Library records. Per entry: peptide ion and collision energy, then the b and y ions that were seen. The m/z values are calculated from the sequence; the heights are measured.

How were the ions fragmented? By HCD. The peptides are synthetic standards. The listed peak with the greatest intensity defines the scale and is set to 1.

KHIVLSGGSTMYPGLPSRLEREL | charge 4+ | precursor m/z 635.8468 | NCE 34
127.087 ... 0.005 = b3^3
132.102 ... 0.028 = y1
266.161 ... 0.022 = b2
368.229 ... 0.006 = b7^2
379.245 ... 0.034 = b3
396.740 ... 0.011 = b8^2
417.246 ... 0.026 = y3
422.910 ... 0.147 = y11^3
440.256 ... 0.012 = b9^2
477.265 ... 0.010 = y12^3
478.314 ... 0.030 = b4
490.780 ... 0.021 = b10^2
500.283 ... 0.087 = y8^2
556.300 ... 0.011 = b11^2
556.825 ... 0.015 = y9^2
585.336 ... 0.144 = y10^2
591.398 ... 0.025 = b5
633.862 ... 1.000 = y11^2
637.832 ... 0.006 = b12^2
678.430 ... 0.014 = b6
715.394 ... 0.310 = y12^2
721.381 ... 0.005 = y20^3
735.451 ... 0.009 = b7
780.914 ... 0.156 = y13^2
792.473 ... 0.028 = b8
831.438 ... 0.057 = y14^2
874.954 ... 0.011 = y15^2
879.505 ... 0.020 = b9
903.464 ... 0.009 = y16^2
931.975 ... 0.016 = y17^2
975.491 ... 0.016 = y18^2
980.552 ... 0.030 = b10
1111.593 ... 0.030 = b11